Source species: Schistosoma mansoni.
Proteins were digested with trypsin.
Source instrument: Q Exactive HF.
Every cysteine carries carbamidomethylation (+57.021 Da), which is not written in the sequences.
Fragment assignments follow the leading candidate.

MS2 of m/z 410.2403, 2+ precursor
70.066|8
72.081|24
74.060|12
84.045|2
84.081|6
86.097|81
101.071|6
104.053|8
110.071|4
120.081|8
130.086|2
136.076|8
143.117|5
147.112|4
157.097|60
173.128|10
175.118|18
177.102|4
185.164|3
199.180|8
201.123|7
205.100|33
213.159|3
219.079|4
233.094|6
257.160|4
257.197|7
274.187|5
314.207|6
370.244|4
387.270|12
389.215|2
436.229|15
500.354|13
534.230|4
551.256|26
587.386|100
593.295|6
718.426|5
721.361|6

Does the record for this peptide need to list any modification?
No.

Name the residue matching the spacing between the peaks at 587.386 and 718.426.
Spacing 131.040 -> methionine (M), residue mass 131.040.

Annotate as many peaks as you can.
587.386: y5; 86.097: imm L/I; 205.100: a2; 72.081: imm V; 175.118: y1; 500.354: y4; 74.060: a1; 387.270: y3; 173.128: int. SI-CO; 104.053: imm M; 201.123: int. SI; 233.094: b2; 314.207: int. SIL; 274.187: y2; 718.426: y6; 370.244: y3-NH3; 219.079: int. MS; 257.160: y2-NH3; 213.159: int. LV; 185.164: int. LV-CO

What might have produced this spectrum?
TMSILVR 0.99

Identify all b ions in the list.
b2.

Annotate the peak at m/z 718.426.
m/z 718.426 = y6; the last 6 residues (MSILVR), charge 1+.

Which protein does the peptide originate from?
T-complex protein 1 subunit delta (G4VHD9), residues 382 to 388.

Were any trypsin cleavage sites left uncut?
Missed sites: 0.